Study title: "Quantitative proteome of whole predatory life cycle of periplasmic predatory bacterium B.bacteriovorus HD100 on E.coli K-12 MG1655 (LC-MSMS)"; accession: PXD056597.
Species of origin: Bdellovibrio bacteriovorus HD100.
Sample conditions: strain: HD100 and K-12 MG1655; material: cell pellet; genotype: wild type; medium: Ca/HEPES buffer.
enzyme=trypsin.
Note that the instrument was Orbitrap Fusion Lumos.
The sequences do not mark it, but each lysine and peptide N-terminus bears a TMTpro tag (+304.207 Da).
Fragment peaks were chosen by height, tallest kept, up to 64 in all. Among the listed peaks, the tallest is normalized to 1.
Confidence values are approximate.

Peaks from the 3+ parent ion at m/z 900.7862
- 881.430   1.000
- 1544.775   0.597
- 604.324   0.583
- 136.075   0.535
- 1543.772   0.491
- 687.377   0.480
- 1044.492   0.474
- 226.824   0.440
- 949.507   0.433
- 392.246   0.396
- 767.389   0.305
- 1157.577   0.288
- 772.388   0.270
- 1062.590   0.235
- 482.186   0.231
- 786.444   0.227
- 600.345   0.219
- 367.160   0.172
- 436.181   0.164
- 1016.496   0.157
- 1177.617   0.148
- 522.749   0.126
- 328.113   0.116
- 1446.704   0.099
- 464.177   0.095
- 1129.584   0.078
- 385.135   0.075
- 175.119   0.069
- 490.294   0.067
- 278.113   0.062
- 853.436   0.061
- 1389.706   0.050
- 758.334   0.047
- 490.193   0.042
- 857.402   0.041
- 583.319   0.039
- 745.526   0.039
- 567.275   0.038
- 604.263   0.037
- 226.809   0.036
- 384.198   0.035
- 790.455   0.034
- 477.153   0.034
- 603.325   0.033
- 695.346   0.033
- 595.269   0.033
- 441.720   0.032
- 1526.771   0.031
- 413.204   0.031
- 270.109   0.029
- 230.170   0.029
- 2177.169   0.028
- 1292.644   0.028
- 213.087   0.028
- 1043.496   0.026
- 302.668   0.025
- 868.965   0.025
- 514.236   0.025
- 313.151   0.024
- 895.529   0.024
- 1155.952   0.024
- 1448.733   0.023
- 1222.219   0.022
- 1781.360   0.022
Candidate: SPDYNYLPGPDDIYVSPSQIR
Certainty: high, 99%
PTMs: only the fixed ones | Formula: C116[13C]7H183N27[15N]2O39 | Monoisotopic mass: 2699.3404 Da | Precursor mass error: -1.3 ppm | Backbone bonds with an ion: 15 of 20 | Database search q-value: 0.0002 | Source protein: Transcription termination factor Rho (rho, Q6MRL2) | Position in protein: 231-251 | Taxon: Bdellovibrio bacteriovorus | Measured neutral mass: 2699.337 Da | Residues whose order the peaks leave open: P2-D3, P8-G9, P17-I20
Fragment ions: {"y1": 175.119, "y5": 600.345, "y6": 687.377, "y7": 786.444, "y8": 949.507, "y9": 1062.590, "y10": 1177.617, "y11": 1292.644, "y12": 1389.706, "y12 2+": 695.346, "y14": 1543.772, "y14 2+": 772.388, "b1": 392.246, "b3": 604.324, "b4": 767.389, "b5": 881.430, "b6": 1044.492, "b7": 1157.577, "y5-NH3": 583.319, "a5": 853.436, "a6": 1016.496, "a7": 1129.584, "PD internal": 213.087, "GPD internal": 270.109, "YN internal": 278.113, "PSQ internal": 313.151, "PDD internal": 328.113, "PGPD internal": 367.160, "GPDD internal": 385.135, "PGPDD internal": 482.186, "PDYN internal": 490.193, "PGPDDI internal": 595.269, "PDDIY internal": 604.263, "imm(Y)": 136.075, "y14 isotope": 1544.775}